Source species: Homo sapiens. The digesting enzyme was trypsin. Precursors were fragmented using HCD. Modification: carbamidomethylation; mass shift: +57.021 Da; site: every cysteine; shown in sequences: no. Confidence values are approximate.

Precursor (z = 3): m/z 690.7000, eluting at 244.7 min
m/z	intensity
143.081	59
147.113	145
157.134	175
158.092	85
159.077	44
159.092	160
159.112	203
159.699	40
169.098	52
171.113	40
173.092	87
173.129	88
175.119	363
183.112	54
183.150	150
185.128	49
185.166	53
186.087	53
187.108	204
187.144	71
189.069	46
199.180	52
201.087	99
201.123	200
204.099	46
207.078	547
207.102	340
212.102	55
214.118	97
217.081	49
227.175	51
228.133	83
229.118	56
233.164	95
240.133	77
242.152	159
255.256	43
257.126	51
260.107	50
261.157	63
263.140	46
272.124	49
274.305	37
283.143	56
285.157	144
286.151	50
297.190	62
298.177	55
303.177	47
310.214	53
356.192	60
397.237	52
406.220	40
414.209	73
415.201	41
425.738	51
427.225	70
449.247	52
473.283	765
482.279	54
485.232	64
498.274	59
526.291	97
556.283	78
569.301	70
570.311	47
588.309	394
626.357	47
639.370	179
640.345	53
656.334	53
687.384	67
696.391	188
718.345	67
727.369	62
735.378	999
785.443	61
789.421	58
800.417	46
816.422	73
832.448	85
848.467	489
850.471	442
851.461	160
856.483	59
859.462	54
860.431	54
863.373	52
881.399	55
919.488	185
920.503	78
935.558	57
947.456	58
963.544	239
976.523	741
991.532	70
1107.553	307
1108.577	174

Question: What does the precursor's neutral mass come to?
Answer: Neutral mass = 3 × (m/z − 1.00728) = 2069.078 Da.

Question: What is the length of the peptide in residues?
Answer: Its length is 20 residues.

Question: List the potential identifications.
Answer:
* PLSVELGPGIMGAIFDGIQR: strong

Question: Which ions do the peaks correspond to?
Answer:
- 157.134: internal-AI-CO
- 158.092: y1-NH3
- 159.112: internal-SV-CO
- 169.098: internal-SV-H2O
- 171.113: internal-LG
- 173.129: internal-LS-CO
- 175.119: y1
- 183.112: internal-LS-H2O
- 183.150: a2
- 185.128: internal-AI
- 187.108: internal-SV
- 189.069: internal-MG
- 201.123: internal-LS
- 212.102: internal-GPG
- 229.118: internal-VE
- 233.164: internal-IF-CO
- 242.152: internal-IQ
- 260.107: internal-MGA
- 261.157: internal-IF
- 286.151: y2-NH3
- 298.177: b3
- 303.177: y2
- 397.237: b4
- 473.283: y4
- 526.291: b5
- 588.309: y5
- 639.370: b6
- 696.391: b7
- 718.345: y6-NH3
- 735.378: y6
- 832.448: b9-H2O
- 848.467: y7
- 850.471: b9
- 919.488: y8
- 935.558: a10
- 963.544: b10
- 976.523: y9
- 1107.553: y10

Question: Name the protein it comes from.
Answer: V-type proton ATPase catalytic subunit A (ATP6V1A, P38606), residues 85 to 104.

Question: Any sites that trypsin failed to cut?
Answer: Missed cleavages: none.